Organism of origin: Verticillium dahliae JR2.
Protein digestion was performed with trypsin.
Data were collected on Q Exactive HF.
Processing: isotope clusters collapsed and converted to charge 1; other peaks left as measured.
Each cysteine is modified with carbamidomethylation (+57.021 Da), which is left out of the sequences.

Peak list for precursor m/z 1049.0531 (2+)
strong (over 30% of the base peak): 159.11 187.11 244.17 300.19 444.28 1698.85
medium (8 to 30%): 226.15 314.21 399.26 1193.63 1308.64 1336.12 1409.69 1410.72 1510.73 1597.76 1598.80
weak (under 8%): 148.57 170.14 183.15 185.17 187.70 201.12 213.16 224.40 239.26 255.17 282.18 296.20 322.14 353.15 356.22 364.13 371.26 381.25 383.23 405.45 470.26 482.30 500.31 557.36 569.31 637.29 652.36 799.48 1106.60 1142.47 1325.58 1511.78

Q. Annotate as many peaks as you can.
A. a2 = 159.11; internal VL-CO = 185.17; b2 = 187.11; internal VT = 201.12; internal VL = 213.16; y2-H2O = 226.15; y2 = 244.17; b3-H2O = 282.18; internal LVT-H2O = 296.20; b3 = 300.19; internal LVT = 314.21; internal ELI = 356.22; a4 = 371.26; b4-H2O = 381.25; b4 = 399.26; y4 = 444.28; b5-H2O = 482.30; b5 = 500.31; y5 = 557.36; y7 = 799.48; y10 = 1106.60; y11 = 1193.63; y12 = 1308.64; y13 = 1409.69; y16 = 1698.85

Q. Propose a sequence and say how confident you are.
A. SVLVTSTTDSGSYELISLPK
Reliability: 0.99

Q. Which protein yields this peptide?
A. Coatomer subunit alpha (BJF96_g9004, A0AA45AI95), residues 391 to 410; number of other genes with the same peptide: 1.

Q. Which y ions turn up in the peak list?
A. y2, y4, y5, y7, y10, y11, y12, y13 and y16.